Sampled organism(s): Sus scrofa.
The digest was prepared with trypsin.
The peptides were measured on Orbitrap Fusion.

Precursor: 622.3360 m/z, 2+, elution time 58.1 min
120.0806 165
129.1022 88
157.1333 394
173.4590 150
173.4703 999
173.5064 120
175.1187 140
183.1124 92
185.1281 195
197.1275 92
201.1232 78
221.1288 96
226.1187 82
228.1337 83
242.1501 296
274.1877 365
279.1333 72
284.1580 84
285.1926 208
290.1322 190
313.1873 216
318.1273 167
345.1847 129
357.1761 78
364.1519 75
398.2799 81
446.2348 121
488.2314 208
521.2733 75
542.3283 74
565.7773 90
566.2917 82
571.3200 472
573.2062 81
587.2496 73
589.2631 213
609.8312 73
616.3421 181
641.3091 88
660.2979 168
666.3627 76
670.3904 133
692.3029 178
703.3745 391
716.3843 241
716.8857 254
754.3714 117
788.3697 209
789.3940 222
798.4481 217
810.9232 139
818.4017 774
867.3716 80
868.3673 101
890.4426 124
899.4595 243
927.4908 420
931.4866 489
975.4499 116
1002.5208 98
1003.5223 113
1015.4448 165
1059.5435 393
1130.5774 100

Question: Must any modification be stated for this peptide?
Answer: No, none.

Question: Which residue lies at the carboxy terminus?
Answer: R, arginine.

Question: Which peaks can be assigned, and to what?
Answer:
157.1333 a2
175.1187 y1
185.1281 b2
228.1337 int GLG
242.1501 b3
274.1877 y2
285.1926 a4
313.1873 b4
357.1761 int GALD
446.2348 y4
521.2733 y11-H2O++
616.3421 y6
703.3745 y7
818.4017 y8
931.4866 y9
1002.5208 y10
1003.5223 y10 13C
1059.5435 y11
1130.5774 y12

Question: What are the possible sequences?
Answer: LAGALDSGLGDVR
ID confidence: very high, 99%

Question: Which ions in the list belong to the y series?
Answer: y1, y2, y4, y6, y7, y8, y9, y10, y11 and y12.

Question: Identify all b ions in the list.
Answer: b2, b3 and b4.

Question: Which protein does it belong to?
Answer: Basement membrane-specific heparan sulfate proteoglycan core protein (LAMA1, A0A8D0NM36), residues 1885 to 1897; it is shared, with other genes numbering 12.

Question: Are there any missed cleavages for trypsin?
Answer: Count: 0.